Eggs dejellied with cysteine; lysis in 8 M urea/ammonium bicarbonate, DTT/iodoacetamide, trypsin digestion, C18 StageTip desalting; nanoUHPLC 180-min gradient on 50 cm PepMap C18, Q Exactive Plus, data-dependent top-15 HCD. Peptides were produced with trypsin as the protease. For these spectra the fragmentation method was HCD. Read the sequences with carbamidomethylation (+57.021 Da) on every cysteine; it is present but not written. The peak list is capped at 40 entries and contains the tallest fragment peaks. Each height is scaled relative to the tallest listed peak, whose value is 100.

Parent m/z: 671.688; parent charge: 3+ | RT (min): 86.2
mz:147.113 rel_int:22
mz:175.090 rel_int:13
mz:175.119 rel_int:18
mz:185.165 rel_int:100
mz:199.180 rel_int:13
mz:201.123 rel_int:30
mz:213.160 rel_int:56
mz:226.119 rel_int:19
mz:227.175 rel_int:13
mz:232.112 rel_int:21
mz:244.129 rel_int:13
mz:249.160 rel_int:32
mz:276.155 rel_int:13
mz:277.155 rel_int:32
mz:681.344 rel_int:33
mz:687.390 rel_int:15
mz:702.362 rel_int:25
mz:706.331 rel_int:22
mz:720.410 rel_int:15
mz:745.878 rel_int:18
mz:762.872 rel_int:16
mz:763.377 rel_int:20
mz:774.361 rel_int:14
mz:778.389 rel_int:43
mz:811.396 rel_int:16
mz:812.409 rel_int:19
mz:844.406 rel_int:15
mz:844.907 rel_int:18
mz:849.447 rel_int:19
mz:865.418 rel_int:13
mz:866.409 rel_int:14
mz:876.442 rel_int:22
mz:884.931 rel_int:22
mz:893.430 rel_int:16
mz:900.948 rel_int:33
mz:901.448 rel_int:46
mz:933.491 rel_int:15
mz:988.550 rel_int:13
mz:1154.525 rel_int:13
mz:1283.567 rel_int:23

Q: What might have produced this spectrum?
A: {"IVLYLKEDQTEYLEEK": 0.99}

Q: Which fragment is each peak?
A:
y1+ 147.113
a2+ 185.165
b2+ 213.160
y2+ 276.155
y5+ 681.344
y11++ 706.331
y12++ 762.872
y12++ M+1 763.377
y13++ 844.406
y13++ M+1 844.907
y7-H2O+ 893.430
y14++ 900.948
y14++ M+1 901.448
y9+ 1154.525
y10+ 1283.567

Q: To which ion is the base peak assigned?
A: mz=185.165; ion=a2+; description=the first 2 residues (IV), charge 1+, minus CO